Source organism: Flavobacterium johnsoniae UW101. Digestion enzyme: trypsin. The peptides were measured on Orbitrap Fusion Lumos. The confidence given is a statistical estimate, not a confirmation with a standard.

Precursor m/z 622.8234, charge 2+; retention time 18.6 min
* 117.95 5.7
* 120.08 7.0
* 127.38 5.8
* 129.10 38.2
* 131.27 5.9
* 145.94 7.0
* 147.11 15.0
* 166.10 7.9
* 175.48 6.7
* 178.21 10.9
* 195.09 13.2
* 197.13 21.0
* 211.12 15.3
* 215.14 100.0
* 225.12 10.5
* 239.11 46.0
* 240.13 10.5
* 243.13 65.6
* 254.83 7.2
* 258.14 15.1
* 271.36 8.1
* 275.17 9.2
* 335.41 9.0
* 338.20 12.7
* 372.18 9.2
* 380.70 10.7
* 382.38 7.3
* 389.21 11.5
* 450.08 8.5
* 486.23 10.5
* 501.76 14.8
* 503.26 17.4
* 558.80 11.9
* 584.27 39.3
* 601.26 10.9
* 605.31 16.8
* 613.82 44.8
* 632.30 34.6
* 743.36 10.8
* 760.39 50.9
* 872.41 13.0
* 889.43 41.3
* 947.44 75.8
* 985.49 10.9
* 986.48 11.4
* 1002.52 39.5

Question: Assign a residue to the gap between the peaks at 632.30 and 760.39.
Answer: That is a gap of 128.09, so it matches lysine (K) (residue mass 128.09).

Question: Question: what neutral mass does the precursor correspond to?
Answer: Multiplying (m/z − 1.00728) by 2 gives a neutral mass of 1243.632 Da.

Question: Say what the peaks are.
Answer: 147.11 [y1 +K] | 275.17 [y2 +Q] | 389.21 [y3 +N] | 503.26 [y4 +N] | 632.30 [y5 +E] | 760.39 [y6 +K] | 380.70 [y6^2] | 889.43 [y7 +E] | 1002.52 [y8 +L] | 501.76 [y8^2] | 243.13 [b2 +EI] | 129.10 [y1-H2O] | 258.14 [y2-NH3] | 372.18 [y3-NH3] | 486.23 [y4-NH3] | 743.36 [y6-NH3] | 872.41 [y7-NH3] | 985.49 [y8-NH3] | 225.12 [b2-H2O] | 338.20 [b3-H2O] | 215.14 [a2] | 613.82 [prec-H2O^2]

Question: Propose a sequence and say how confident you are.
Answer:
1. EILEKENNQK 0.99